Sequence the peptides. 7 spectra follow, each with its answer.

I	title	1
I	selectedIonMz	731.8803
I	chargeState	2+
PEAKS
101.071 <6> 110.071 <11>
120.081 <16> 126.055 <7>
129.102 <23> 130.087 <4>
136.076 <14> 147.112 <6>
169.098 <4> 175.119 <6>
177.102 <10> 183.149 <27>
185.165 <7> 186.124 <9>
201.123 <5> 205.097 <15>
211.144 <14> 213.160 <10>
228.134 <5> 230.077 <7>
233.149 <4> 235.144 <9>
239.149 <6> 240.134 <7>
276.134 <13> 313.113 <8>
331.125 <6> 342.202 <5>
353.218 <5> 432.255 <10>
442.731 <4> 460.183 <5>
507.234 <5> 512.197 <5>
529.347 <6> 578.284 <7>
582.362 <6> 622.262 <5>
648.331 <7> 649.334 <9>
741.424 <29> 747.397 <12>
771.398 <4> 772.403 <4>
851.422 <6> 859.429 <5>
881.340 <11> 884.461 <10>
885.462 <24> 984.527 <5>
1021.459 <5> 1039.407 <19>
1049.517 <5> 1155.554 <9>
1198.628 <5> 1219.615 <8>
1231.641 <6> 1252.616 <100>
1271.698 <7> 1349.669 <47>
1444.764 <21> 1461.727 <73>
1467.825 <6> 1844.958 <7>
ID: LPPPSDDPDIIQR [almost certain, 99%]
Protein: Guanylate-binding protein (NEMVEDRAFT_v1g200212, A7RPM0)
Organism: Nematostella vectensis
Measured neutral mass: 1461.746 Da
Residues whose order the peaks leave open: P4-D7, P8-D9, I10-Q12
Fragment matches:
Q immonium	101.071
y1	175.119
a2	183.149
b2	211.144
int(DII)	342.202
int(PPSDD)	512.197
y4	529.347
y10++	578.284
y6	741.424
y10	1155.554
y11	1252.616
y12	1349.669

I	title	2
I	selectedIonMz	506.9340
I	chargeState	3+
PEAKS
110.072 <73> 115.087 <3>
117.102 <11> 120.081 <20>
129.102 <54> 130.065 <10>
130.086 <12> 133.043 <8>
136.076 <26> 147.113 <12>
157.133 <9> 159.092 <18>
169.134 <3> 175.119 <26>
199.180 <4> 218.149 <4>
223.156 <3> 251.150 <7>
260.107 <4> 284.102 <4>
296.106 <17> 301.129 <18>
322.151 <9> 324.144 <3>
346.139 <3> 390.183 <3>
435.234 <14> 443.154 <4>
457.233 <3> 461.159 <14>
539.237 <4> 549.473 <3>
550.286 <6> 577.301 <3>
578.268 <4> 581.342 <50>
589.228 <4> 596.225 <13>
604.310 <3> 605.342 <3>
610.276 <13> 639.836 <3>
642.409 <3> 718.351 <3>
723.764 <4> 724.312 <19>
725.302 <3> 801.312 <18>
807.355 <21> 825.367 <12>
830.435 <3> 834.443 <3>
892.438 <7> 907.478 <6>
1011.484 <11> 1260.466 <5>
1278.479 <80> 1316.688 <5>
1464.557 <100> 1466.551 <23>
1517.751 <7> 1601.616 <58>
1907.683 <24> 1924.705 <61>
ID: HLC(cam)QANTLPSHIK [almost certain, 99%]
Protein: HECT-type E3 ubiquitin transferase (NEMVEDRAFT_v1g158690, A7RHD7)
Organism: Nematostella vectensis
Measured neutral mass: 1517.780 Da
Residues whose order the peaks leave open: H1-L2, C3-Q4, P9-I12
Fragment matches:
H immonium	110.072
y1-H2O	129.102
y1-NH3	130.086
C(cam) immonium	133.043
y1	147.113
a2	223.156
b2	251.150
int(PSH)	322.151
int(LPSH)	435.234
b4	539.237
y5	581.342
b5	610.276
b6	724.312
b7-H2O	807.355
b7	825.367

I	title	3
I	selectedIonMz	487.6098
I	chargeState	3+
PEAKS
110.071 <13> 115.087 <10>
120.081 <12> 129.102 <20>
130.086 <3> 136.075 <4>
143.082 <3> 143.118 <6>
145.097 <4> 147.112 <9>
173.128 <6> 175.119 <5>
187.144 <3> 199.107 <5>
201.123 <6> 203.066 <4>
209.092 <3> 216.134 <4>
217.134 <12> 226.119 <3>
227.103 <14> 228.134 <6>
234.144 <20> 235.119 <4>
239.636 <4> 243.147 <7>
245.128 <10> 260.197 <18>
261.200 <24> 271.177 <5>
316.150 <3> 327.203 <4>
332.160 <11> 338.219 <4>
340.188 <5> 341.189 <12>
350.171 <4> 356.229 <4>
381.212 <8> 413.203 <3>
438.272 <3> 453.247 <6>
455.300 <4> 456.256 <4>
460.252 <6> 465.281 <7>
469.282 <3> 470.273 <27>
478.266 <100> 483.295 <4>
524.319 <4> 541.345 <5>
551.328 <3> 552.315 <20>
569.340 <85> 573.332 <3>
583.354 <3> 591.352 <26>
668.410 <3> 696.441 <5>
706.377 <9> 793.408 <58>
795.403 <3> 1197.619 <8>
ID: NKLNVVSDIPFSK [almost certain, 99%]
Protein: Large ribosomal subunit protein eL22 (NEMVEDRAFT_v1g124889, A7SNH4)
Organism: Nematostella vectensis
Measured neutral mass: 1459.808 Da
Residues whose order the peaks leave open: N1-K2
Fragment matches:
F immonium	120.081
y1-H2O	129.102
y1-NH3	130.086
y1	147.112
int(SD)	203.066
y2-H2O	216.134
int(PF-CO)	217.134
b2-NH3	226.119
int(LN)	228.134
y2	234.144
y4++	239.636
b2	243.147
int(PF)	245.128
int(SDI)	316.150
int(LNV)	327.203
int(PFS)	332.160
b3-H2O	338.219
b3	356.229
y3	381.212
int(SDIP)	413.203
b4-NH3	453.247
int(KLNV)	455.300
y4-H2O	460.252
b4	470.273
y4	478.266
a5	541.345
b5-H2O	551.328
b5-NH3	552.315
b5	569.340
y5	591.352
b6	668.410
y6	706.377
y7	793.408

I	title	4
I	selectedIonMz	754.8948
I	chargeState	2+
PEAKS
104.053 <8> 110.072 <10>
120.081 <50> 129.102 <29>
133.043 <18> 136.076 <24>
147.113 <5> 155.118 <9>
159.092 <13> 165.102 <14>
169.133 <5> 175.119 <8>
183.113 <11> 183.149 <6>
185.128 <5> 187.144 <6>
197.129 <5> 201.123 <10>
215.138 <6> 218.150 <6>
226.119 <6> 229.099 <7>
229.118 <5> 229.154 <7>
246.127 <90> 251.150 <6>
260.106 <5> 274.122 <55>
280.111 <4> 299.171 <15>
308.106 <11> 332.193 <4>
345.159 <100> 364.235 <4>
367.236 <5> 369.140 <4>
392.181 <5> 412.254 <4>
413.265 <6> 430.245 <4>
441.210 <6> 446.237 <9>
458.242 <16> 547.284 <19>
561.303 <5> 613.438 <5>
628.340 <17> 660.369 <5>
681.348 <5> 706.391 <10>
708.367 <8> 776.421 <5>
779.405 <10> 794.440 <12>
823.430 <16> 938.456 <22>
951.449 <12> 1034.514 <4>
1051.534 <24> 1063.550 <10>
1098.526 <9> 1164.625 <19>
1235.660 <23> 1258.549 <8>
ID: C(cam)IAIKMPFTHYK [highly likely, 85%]
Protein: G-protein coupled receptors family 1 profile domain-containing protein (NEMVEDRAFT_v1g216997, A7SSY9)
Organism: Nematostella vectensis
Measured neutral mass: 1507.775 Da
Residues whose order the peaks leave open: C1-I2, K5-Y11
Fragment matches:
M immonium	104.053
H immonium	110.072
F immonium	120.081
y1-H2O	129.102
a1	133.043
Y immonium	136.076
y1	147.113
int(IA)	185.128
int(MP)	229.099
a2	246.127
b2	274.122
b3	345.159
a4	430.245
b4	458.242
y8-NH3	1034.514
y8	1051.534
y9	1164.625
y10	1235.660

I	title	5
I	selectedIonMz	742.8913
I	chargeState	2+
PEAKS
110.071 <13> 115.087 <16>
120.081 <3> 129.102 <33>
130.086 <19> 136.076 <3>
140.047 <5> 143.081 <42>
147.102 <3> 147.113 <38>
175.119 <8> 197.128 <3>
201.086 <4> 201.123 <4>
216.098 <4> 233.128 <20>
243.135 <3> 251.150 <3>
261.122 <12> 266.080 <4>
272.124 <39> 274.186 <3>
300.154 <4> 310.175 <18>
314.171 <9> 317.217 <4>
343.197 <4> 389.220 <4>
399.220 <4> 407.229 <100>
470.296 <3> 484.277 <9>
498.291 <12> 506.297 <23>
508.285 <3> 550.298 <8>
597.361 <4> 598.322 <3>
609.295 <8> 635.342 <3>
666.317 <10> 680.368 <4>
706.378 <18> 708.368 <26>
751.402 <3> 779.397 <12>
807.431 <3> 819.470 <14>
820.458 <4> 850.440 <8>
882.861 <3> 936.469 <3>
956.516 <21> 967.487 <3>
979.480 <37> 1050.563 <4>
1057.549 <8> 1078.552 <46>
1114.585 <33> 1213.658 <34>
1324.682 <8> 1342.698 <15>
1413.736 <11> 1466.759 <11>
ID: AAEVGTHLAEVPYK [almost certain, 99%]
Protein: glycine dehydrogenase (aminomethyl-transferring) (NEMVEDRAFT_v1g173380, A7SR35)
Organism: Nematostella vectensis
Measured neutral mass: 1483.768 Da
Residues whose order the peaks leave open: G5-T6
Fragment matches:
H immonium	110.071
a2	115.087
y1-H2O	129.102
y1-NH3	130.086
Y immonium	136.076
b2	143.081
y1	147.113
int(VP)	197.128
int(AE)	201.086
int(PY-CO)	233.128
int(HL)	251.150
int(PY)	261.122
b3	272.124
int(AEV)	300.154
y2	310.175
int(LAE)	314.171
y3-H2O	389.220
y3	407.229
y4	506.297
y11-H2O++	598.322
y5	635.342
b7	666.317
y6	706.378
b8	779.397
b9	850.440
y8	956.516
b10	979.480
a11	1050.563
b11	1078.552
y10	1114.585
y11	1213.658
y12-H2O	1324.682
y12	1342.698
y13	1413.736

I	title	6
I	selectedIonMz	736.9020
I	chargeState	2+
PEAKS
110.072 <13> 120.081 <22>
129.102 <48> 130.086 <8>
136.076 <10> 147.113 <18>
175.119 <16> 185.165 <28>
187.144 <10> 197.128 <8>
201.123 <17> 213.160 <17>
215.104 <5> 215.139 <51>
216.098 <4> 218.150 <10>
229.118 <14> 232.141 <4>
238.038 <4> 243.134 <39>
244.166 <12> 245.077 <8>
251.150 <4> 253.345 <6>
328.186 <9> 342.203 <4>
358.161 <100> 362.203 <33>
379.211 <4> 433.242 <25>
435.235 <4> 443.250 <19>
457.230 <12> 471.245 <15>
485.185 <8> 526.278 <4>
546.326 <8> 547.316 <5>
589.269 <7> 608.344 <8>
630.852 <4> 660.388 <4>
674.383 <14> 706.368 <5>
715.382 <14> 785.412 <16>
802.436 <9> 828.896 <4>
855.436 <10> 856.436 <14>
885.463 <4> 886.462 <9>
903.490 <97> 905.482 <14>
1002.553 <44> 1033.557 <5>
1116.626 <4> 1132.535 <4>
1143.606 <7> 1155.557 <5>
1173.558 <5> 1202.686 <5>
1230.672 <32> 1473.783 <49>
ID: LEDLVTQQLASQK [almost certain, 99%]
Protein: Uncharacterized protein (NEMVEDRAFT_v1g211304, A7SF37)
Organism: Nematostella vectensis
Measured neutral mass: 1471.789 Da
Residues whose order the peaks leave open: L1-E2, S11-Q12
Fragment matches:
y1-H2O	129.102
y1-NH3	130.086
y1	147.113
int(LV-CO)	185.165
int(VT)	201.123
int(LV)	213.160
a2	215.139
int(SQ)	216.098
int(DL)	229.118
b2	243.134
int(ED)	245.077
int(DLV)	328.186
b3	358.161
y3	362.203
y4	433.242
a4	443.250
int(EDLV)	457.230
b4	471.245
y5	546.326
y6	674.383
y7-NH3	785.412
y7	802.436
y8-NH3	886.462
y8	903.490
y9	1002.553
y11	1230.672

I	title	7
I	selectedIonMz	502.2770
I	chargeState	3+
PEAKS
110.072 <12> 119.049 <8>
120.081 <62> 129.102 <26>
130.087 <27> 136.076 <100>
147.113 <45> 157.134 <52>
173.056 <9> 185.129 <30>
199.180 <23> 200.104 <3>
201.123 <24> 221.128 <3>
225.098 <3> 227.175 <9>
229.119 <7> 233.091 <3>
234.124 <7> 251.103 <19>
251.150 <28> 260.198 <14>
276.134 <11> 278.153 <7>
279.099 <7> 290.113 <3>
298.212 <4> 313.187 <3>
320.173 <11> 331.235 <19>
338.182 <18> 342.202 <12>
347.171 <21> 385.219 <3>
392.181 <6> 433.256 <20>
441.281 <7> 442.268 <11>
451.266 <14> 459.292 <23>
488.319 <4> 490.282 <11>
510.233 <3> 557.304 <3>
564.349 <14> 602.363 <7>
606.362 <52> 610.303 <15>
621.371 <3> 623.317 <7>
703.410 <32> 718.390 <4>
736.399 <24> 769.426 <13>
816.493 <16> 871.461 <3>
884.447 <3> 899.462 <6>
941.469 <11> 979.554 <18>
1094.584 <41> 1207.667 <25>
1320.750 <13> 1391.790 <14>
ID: LHSLLGDYFQAIK [almost certain, 99%]
Measured neutral mass: 1503.809 Da
Residues whose order the peaks leave open: L1-H2
Fragment matches:
H immonium	110.072
F immonium	120.081
y1-H2O	129.102
y1-NH3	130.087
Y immonium	136.076
y1	147.113
int(AI-CO)	157.134
int(GD)	173.056
int(AI)	185.129
int(LL-CO)	199.180
int(QA)	200.104
int(SL)	201.123
int(HS)	225.098
int(LL)	227.175
int(DY-CO)	251.103
b2	251.150
y2	260.198
int(FQ)	276.134
int(DY)	279.099
int(QAI)	313.187
b3-H2O	320.173
y3	331.235
b3	338.182
int(FQA)	347.171
y6++	385.219
b4-H2O	433.256
y4-H2O	441.281
y4-NH3	442.268
b4	451.266
y4	459.292
int(YFQA)	510.233
b5	564.349
y5	606.362
b6	621.371
b11++	623.317
b7-H2O	718.390
b7	736.399
y6	769.426
y7	884.447
b8	899.462
y8	941.469

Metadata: The sample originates from Nematostella vectensis. Digestion enzyme: trypsin. The peptides were measured on Q Exactive. Fragment m/z values are singly charged equivalents where a charge could be assigned, and as recorded otherwise.